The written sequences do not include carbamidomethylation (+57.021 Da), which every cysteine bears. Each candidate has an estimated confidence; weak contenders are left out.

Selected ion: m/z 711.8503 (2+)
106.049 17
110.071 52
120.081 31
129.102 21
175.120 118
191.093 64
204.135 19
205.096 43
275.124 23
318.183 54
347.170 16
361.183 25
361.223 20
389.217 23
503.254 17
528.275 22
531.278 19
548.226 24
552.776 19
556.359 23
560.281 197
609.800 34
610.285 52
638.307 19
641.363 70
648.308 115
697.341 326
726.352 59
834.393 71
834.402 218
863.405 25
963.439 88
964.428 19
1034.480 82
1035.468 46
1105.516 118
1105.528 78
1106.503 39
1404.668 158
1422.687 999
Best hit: FGIAAEHHGAAGER [99%]
PTMs: none
Calculated mass: 1421.6800 Da
Precursor mass error: +4.2 ppm
Share of listed intensity explained: 69%
Bond coverage: 11 of 13
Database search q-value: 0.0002
Fragment assignments: 110.071 is imm. H | 120.081 is imm. F | 175.120 is y1 | 205.096 is b2 | 318.183 is b3 | 361.183 is y3 | 361.223 is a4 | 389.217 is b4 | 503.254 is y5 | 560.281 is y6 | 609.800 is y12(2+) | 638.307 is y13(2+) | 697.341 is y7 | 726.352 is b7 | 834.393 is y8 | 863.405 is b8 | 963.439 is y9 | 1034.480 is y10 | 1105.516 is y11 | 1422.687 is parent

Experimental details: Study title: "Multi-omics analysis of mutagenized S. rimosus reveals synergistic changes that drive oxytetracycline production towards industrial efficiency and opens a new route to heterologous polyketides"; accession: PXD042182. This sample is of Streptomyces rimosus subsp. rimosus origin. Glass-bead lysis in ammonium bicarbonate, trifluoroethanol, DTT/iodoacetamide, trypsin digestion, SepPak cleanup; nanoLC C18 67 min gradient on Q Exactive Plus, data-dependent top 10 HCD; MaxQuant label-free quantification. Conditions of this sample: material: cells. The protein sample was treated with trypsin for digestion. Fragment peaks have been charge-reduced to 1+ wherever their charge could be determined.